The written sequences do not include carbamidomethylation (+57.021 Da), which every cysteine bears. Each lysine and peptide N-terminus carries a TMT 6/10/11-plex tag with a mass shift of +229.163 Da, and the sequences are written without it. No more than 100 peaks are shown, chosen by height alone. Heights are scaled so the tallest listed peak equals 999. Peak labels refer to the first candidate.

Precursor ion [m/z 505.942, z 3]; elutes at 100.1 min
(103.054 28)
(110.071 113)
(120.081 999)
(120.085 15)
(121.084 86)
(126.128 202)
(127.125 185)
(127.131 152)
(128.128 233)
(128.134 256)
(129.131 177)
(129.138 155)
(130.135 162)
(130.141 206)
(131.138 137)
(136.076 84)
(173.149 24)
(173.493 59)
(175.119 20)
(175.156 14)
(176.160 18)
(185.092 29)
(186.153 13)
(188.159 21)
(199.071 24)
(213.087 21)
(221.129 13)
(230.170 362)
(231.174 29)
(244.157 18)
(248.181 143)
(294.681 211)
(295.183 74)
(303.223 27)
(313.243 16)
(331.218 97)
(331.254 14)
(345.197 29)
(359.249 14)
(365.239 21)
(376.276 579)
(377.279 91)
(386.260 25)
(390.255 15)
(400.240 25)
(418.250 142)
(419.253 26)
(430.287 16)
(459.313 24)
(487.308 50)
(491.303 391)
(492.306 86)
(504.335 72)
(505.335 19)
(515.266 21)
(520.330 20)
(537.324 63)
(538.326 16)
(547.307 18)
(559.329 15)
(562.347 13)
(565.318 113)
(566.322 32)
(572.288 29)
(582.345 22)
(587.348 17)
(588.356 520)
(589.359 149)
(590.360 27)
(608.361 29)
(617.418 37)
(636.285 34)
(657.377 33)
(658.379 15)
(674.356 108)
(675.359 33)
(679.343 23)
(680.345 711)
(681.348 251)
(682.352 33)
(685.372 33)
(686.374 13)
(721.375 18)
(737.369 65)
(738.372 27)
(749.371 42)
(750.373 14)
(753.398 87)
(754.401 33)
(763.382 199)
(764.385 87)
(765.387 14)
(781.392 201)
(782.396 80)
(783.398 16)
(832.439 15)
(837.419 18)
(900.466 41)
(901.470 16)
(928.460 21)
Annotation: 376.276 [y1 +K], 491.303 [y2 +D], 588.356 [y3 +P], 294.681 [y3^2+], 331.218 [b1 +T], 418.250 [b2 +S], 565.318 [b3 +F], 680.345 [b4 +D], 781.392 [b5 +T], 928.460 [b6 +F], 359.249 [y1-17], 400.240 [b2-18], 547.307 [b3-18], 763.382 [b5-18], 303.223 [a1], 390.255 [a2], 537.324 [a3], 753.398 [a5], 900.466 [a6], 185.092 [int. PD-28], 213.087 [int. PD], 120.081 [immonium F], 230.170 [whole tag], 126.128 [reporter ion], 127.125 [reporter ion], 127.131 [reporter ion], 128.128 [reporter ion], 128.134 [reporter ion], 129.131 [reporter ion], 129.138 [reporter ion], 130.135 [reporter ion], 130.141 [reporter ion], 131.138 [reporter ion], 121.084 [immonium F M+1], 231.174 [whole tag M+1], 295.183 [y3^2+ M+1], 377.279 [y1 M+1], 419.253 [b2 M+1], 492.306 [y2 M+1], 538.326 [a3 M+1], 566.322 [b3 M+1], 589.359 [y3 M+1], 590.360 [y3 M+2], 681.348 [b4 M+1], 682.352 [b4 M+2], 754.401 [a5 M+1], 764.385 [b5-18 M+1], 765.387 [b5-18 M+2], 782.396 [b5 M+1], 783.398 [b5 M+2], 901.470 [a6 M+1]
Candidates:
1) TSFDTFPDK (prob. 99%)
Modified residues: only the fixed ones | Theoretical neutral mass: 1514.8023 Da | Bond coverage: 8 of 8

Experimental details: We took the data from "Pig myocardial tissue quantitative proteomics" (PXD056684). Sample origin: Sus scrofa domesticus. Recorded for this sample: strain: Large White; material: myocardial tissue. The proteins underwent trypsin digestion. Mass spectrometer Orbitrap Fusion, fragmentation HCD.